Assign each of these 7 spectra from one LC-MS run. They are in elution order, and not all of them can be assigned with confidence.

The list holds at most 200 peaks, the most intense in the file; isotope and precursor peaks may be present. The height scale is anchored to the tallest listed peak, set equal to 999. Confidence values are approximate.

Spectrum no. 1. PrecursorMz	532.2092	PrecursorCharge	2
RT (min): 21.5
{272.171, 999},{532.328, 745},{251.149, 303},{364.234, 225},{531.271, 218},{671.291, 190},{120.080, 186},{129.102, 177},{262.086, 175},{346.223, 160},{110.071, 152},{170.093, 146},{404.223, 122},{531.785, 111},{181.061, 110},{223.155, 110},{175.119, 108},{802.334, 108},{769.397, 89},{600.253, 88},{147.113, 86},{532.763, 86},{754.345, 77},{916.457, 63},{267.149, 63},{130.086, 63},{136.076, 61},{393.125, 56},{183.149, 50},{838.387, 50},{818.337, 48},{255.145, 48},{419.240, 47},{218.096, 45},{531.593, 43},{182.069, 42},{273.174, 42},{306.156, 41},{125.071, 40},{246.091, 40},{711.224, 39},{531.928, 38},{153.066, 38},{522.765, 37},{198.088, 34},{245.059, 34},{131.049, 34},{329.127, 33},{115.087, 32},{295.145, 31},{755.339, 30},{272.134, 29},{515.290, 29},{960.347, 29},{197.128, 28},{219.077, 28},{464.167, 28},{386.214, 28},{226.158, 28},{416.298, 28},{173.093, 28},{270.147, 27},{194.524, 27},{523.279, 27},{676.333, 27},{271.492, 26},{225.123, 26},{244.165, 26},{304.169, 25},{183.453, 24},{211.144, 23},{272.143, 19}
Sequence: NM[Oxidation]MAAC[Carbamidomethyl]D[Dehydrated]PR - 0.85
PTMs: oxidation on M2, carbamidomethylation on C6 and dehydration on D7 | Bond coverage: 5 of 8
Annotation: 175.119 -> y1, 272.171 -> y2, 600.253 -> y5, 671.291 -> y6, 802.334 -> y7, 262.086 -> b2, 393.125 -> b3, 464.167 -> b4, 255.145 -> y2-NH3, 198.088 -> b2-CH4SO, 245.059 -> b2-NH3, 329.127 -> b3-CH4SO, 273.174 -> y2 13C

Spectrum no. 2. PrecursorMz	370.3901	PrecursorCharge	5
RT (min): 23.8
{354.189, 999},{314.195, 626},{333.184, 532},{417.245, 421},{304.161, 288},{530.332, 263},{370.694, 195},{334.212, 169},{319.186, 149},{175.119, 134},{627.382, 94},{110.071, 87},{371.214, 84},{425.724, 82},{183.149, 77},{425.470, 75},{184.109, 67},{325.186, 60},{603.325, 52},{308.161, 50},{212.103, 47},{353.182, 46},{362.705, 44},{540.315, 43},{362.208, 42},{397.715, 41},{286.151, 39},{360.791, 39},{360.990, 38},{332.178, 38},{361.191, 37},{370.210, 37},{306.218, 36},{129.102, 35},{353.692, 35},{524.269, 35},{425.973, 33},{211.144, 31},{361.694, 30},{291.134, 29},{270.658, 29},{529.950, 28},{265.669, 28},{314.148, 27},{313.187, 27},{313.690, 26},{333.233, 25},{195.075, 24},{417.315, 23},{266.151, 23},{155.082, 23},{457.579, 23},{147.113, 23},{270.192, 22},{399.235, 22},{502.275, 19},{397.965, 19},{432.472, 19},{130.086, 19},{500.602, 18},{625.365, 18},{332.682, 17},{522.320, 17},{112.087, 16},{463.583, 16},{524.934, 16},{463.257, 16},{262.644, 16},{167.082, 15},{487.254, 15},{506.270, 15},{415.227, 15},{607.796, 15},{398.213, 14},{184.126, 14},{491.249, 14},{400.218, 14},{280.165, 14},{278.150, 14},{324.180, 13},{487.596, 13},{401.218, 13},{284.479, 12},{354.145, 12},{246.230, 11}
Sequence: HQALAWC[Carbamidomethyl]YVGMLLER as its M+1 isotope - 0.35
Annotation: 175.119 -> y1, 304.161 -> y2, 417.245 -> y3, 530.332 -> y4, 265.669 -> y4^2, 354.189 -> b6^2, 286.151 -> y2-H2O, 399.235 -> y3-H2O, 400.218 -> y3-NH3, 313.187 -> int. QAL, 110.071 -> imm H, 112.087 -> imm R-NH3

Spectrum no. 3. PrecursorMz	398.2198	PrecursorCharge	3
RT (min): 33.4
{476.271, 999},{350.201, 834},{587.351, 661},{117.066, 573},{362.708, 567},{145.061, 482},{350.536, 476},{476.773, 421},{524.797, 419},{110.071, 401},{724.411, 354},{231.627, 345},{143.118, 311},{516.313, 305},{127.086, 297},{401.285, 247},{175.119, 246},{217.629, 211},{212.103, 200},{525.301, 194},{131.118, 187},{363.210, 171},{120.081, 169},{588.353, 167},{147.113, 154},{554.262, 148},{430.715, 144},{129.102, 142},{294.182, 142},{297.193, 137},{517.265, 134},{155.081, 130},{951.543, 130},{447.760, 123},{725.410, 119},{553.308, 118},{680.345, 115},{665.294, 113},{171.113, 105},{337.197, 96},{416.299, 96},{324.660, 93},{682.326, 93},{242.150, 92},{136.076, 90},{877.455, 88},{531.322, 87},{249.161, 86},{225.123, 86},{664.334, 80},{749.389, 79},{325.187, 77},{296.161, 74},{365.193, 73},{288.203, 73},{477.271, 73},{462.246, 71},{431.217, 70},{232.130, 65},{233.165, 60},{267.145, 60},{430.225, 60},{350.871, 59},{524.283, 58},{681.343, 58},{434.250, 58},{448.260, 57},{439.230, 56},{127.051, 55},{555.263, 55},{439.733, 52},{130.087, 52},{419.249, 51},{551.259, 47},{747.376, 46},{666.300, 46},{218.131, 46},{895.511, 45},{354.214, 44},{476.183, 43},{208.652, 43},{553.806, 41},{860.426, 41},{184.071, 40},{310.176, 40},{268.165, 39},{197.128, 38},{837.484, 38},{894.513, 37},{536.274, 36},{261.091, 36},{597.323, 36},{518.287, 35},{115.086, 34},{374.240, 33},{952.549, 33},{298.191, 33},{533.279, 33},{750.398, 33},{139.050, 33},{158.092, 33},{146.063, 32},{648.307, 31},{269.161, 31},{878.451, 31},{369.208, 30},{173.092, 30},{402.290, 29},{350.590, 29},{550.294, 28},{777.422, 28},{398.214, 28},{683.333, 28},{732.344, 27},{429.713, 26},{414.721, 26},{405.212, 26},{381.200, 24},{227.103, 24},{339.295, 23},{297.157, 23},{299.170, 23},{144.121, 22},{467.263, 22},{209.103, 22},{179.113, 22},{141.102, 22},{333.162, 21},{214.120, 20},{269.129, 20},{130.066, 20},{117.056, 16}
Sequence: SGPGGLHADLLR - 0.99
PTMs: none | Bond coverage: 11 of 11
Annotation: 175.119 -> y1, 288.203 -> y2, 401.285 -> y3, 516.313 -> y4, 587.351 -> y5, 294.182 -> y5^2, 724.411 -> y6, 362.708 -> y6^2, 837.484 -> y7, 419.249 -> y7^2, 894.513 -> y8, 447.760 -> y8^2, 951.543 -> y9, 476.271 -> y9^2, 524.797 -> y10^2, 350.201 -> y10^3, 553.308 -> y11^2, 369.208 -> y11^3, 145.061 -> b2, 158.092 -> y1-NH3, 467.263 -> y9-H2O^2, 127.051 -> b2-H2O, 117.066 -> a2, 214.120 -> a3, 127.086 -> int. GP-CO, 143.118 -> int. GL-CO, 155.081 -> int. GP, 171.113 -> int. GL, 209.103 -> int. HA, 212.103 -> int. GPG, 325.187 -> int. PGGL, 365.193 -> int. GGLH, 462.246 -> int. PGGLH, 533.279 -> int. PGGLHA, 110.071 -> imm H, 144.121 -> int. GL-CO 13C, 146.063 -> b2 13C, 350.536 -> y10^3 13C, 350.871 -> y10^3 13C2, 363.210 -> y6^2 13C, 402.290 -> y3 13C, 448.260 -> y8^2 13C, 476.773 -> y9^2 13C, 477.271 -> y9^2 13C2, 525.301 -> y10^2 13C, 553.806 -> y11^2 13C, 588.353 -> y5 13C, 725.410 -> y6 13C, 952.549 -> y9 13C

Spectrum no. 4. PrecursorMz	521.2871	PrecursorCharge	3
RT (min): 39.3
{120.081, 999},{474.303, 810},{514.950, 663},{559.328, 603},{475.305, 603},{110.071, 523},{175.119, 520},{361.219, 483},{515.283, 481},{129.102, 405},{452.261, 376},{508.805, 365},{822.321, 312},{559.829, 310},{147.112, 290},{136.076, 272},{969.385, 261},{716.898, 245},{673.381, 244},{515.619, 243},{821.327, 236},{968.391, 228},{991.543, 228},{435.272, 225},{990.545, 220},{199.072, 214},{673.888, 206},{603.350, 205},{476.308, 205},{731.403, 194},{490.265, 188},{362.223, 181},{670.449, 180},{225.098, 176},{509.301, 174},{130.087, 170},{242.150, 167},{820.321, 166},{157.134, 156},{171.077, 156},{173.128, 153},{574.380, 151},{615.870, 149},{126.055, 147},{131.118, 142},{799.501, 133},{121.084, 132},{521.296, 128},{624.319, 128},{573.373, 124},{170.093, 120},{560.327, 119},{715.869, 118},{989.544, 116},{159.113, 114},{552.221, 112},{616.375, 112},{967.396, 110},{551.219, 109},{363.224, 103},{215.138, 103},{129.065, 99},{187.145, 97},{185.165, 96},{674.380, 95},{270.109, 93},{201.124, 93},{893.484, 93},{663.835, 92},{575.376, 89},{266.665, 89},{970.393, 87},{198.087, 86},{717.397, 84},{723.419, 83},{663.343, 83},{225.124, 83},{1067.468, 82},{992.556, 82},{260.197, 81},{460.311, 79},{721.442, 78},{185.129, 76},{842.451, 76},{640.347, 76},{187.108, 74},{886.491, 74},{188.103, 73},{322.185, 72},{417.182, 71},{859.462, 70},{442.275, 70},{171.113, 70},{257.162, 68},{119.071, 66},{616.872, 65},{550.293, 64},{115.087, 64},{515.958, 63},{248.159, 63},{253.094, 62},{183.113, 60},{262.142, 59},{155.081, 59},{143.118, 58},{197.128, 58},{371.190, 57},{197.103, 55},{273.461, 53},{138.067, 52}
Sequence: QSDLTLYAARPGLR as its M+1 isotope - 0.99
PTMs: none | Bond coverage: 8 of 13
Annotation: 175.119 -> y1, 442.275 -> y4, 452.261 -> y8^2, 508.805 -> y9^2, 559.328 -> y10^2, 615.870 -> y11^2, 673.381 -> y12^2, 716.898 -> y13^2, 723.419 -> y7-NH3, 886.491 -> y8-NH3, 198.087 -> b2-H2O, 199.072 -> b2-NH3, 188.103 -> a2, 514.950 -> p-H2O^3, 136.076 -> imm Y, 515.283 -> p-H2O^3 13C, 515.619 -> p-H2O^3 13C2, 515.958 -> p-H2O^3 13C3, 559.829 -> y10^2 13C, 560.327 -> y10^2 13C2, 616.375 -> y11^2 13C, 616.872 -> y11^2 13C2, 673.888 -> y12^2 13C, 717.397 -> y13^2 13C

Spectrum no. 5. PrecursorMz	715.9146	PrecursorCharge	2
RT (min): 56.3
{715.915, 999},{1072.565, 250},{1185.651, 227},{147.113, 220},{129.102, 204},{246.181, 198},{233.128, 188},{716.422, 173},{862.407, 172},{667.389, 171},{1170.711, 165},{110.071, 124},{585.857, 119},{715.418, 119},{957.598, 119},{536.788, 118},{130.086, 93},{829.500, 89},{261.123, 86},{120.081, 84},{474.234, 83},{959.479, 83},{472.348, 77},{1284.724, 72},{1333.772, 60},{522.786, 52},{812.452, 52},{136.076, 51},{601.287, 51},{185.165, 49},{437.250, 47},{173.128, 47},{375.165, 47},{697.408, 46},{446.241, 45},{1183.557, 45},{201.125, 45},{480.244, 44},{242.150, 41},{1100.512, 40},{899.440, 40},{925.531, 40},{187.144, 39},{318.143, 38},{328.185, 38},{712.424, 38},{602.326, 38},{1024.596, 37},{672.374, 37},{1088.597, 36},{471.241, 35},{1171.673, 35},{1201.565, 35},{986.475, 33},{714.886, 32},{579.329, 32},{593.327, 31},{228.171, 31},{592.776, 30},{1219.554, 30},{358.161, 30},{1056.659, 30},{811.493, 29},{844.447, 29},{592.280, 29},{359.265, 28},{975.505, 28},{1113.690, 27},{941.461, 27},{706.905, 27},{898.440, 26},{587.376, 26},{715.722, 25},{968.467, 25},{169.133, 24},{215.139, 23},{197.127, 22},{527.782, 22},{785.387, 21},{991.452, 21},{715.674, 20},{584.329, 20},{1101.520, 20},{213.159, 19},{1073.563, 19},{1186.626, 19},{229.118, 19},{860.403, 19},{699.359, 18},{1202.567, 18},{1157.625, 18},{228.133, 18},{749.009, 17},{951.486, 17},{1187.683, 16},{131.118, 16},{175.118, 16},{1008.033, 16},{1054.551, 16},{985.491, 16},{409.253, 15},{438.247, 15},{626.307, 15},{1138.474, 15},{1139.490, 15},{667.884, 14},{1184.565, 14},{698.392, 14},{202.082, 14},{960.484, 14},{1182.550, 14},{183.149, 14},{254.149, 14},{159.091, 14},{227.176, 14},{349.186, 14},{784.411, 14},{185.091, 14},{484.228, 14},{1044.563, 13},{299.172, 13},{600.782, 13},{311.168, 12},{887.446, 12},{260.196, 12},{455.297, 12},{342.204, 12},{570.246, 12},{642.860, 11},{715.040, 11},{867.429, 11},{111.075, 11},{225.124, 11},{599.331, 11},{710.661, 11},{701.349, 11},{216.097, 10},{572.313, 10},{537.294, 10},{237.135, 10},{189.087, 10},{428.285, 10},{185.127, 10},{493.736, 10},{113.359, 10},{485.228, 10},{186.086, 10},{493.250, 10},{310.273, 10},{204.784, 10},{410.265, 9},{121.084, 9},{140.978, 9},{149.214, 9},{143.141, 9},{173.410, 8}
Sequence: PYGGVKLEDLIVK - 0.99
PTMs: none | Bond coverage: 11 of 12
Annotation: 147.113 -> y1, 246.181 -> y2, 359.265 -> y3, 472.348 -> y4, 587.376 -> y5, 829.500 -> y7, 957.598 -> y8, 1056.659 -> y9, 1113.690 -> y10, 1170.711 -> y11, 585.857 -> y11^2, 1333.772 -> y12, 667.389 -> y12^2, 261.123 -> b2, 318.143 -> b3, 375.165 -> b4, 474.234 -> b5, 602.326 -> b6, 844.447 -> b8, 959.479 -> b9, 480.244 -> b9^2, 1072.565 -> b10, 536.788 -> b10^2, 1185.651 -> b11, 593.327 -> b11^2, 1284.724 -> b12, 642.860 -> b12^2, 129.102 -> y1-H2O, 130.086 -> y1-NH3, 228.171 -> y2-H2O, 811.493 -> y7-H2O, 697.408 -> b7-H2O, 698.392 -> b7-NH3, 471.241 -> b9-H2O^2, 1054.551 -> b10-H2O, 527.782 -> b10-H2O^2, 233.128 -> a2, 446.241 -> a5, 706.905 -> p-H2O^2, 715.915 -> p^2, 185.165 -> int. IV-CO, 201.125 -> int. DL-CO, 213.159 -> int. IV, 227.176 -> int. LI, 229.118 -> int. DL, 342.204 -> int. DLI, 358.161 -> int. LED, 136.076 -> imm Y, 537.294 -> b10^2 13C, 716.422 -> p^2 13C, 960.484 -> b9 13C, 1073.563 -> b10 13C

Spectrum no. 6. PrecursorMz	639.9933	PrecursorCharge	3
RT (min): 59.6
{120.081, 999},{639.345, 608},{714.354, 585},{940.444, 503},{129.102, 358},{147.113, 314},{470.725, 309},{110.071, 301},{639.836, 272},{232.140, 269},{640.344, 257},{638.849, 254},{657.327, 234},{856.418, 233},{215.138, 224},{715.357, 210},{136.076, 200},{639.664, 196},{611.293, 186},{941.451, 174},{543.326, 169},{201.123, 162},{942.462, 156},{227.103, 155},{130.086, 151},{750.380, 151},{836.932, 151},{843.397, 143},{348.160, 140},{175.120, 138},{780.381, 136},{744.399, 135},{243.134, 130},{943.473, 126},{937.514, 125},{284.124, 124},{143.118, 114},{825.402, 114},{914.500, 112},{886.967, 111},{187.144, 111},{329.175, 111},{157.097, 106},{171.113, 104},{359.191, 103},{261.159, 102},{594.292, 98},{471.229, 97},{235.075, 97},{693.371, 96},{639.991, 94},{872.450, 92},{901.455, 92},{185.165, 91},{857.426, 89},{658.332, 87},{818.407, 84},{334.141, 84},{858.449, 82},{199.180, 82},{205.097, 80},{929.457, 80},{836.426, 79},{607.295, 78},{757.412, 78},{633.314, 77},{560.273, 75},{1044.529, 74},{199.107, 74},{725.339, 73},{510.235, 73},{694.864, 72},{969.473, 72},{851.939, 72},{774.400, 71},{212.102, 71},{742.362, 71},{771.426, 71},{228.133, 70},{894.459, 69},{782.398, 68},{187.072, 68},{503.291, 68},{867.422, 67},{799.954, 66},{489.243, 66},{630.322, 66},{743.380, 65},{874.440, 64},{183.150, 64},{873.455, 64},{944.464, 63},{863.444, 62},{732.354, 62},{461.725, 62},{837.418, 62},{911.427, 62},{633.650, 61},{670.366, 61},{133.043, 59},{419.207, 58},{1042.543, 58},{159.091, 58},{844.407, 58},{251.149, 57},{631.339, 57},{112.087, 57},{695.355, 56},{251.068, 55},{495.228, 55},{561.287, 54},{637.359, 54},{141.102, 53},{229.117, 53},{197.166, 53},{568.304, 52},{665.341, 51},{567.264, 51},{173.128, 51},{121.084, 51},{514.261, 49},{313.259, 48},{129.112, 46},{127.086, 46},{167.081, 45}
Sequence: M[Oxidation]SIFVVGINPEGPAAADGR as its M+1 isotope - 0.98
PTMs: oxidation on M1 | Bond coverage: 14 of 18
Annotation: 175.120 -> y1, 232.140 -> y2, 489.243 -> y5, 560.273 -> y6, 657.327 -> y7, 329.175 -> y7^2, 714.354 -> y8, 843.397 -> y9, 940.444 -> y10, 470.725 -> y10^2, 235.075 -> b2, 348.160 -> b3, 495.228 -> b4, 594.292 -> b5, 693.371 -> b6, 750.380 -> b7, 825.402 -> y9-H2O, 461.725 -> y10-H2O^2, 284.124 -> int. PEG, 112.087 -> imm R-NH3, 120.081 -> imm F, 129.112 -> imm R, 121.084 -> imm F 13C, 471.229 -> y10^2 13C, 658.332 -> y7 13C, 715.357 -> y8 13C, 844.407 -> y9 13C, 941.451 -> y10 13C, 942.462 -> y10 13C2, 943.473 -> y10 13C3

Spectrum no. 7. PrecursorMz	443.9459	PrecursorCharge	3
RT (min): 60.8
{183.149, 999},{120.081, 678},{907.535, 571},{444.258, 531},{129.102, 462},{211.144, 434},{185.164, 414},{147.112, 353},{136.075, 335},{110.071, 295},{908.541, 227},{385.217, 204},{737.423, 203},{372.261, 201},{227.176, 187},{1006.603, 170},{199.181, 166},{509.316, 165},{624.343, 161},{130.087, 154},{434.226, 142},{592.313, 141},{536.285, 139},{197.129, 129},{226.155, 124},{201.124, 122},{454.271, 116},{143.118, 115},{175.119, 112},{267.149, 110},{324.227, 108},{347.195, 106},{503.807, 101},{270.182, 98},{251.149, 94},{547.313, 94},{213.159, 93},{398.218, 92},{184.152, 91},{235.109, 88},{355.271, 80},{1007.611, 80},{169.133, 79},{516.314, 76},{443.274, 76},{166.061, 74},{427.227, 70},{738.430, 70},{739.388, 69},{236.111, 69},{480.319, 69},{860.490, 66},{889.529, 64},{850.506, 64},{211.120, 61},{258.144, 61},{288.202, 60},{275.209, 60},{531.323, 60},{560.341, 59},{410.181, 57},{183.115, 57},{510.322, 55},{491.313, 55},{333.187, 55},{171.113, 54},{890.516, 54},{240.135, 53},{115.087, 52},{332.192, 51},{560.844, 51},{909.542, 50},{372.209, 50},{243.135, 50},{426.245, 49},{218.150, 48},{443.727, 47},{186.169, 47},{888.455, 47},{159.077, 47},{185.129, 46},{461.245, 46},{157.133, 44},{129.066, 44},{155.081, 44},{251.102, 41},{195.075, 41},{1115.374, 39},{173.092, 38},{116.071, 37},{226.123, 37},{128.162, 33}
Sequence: PILVGLLDHPKK - 0.99
PTMs: none | Bond coverage: 10 of 11
Annotation: 147.112 -> y1, 275.209 -> y2, 372.261 -> y3, 509.316 -> y4, 624.343 -> y5, 737.423 -> y6, 850.506 -> y7, 907.535 -> y8, 454.271 -> y8^2, 1006.603 -> y9, 503.807 -> y9^2, 560.341 -> y10^2, 211.144 -> b2, 324.227 -> b3, 480.319 -> b5, 129.102 -> y1-H2O, 130.087 -> y1-NH3, 889.529 -> y8-H2O, 890.516 -> y8-NH3, 183.149 -> a2, 143.118 -> int. GL-CO, 171.113 -> int. GL, 185.164 -> int. LV-CO, 199.181 -> int. IL-CO, 213.159 -> int. LV, 226.155 -> int. PK, 227.176 -> int. IL, 270.182 -> int. LVG, 110.071 -> imm H, 184.152 -> a2 13C, 186.169 -> int. LV-CO 13C, 510.322 -> y4 13C, 560.844 -> y10^2 13C, 738.430 -> y6 13C, 908.541 -> y8 13C, 909.542 -> y8 13C2, 1007.611 -> y9 13C

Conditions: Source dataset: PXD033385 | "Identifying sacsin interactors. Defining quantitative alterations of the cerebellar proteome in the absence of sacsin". The study covers Homo sapiens and Mus musculus. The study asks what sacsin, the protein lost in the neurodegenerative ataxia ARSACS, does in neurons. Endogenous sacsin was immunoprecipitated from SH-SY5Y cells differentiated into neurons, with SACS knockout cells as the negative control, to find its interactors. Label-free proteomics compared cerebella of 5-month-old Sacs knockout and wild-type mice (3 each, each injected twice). The digest was prepared with trypsin. Frag. method: HCD.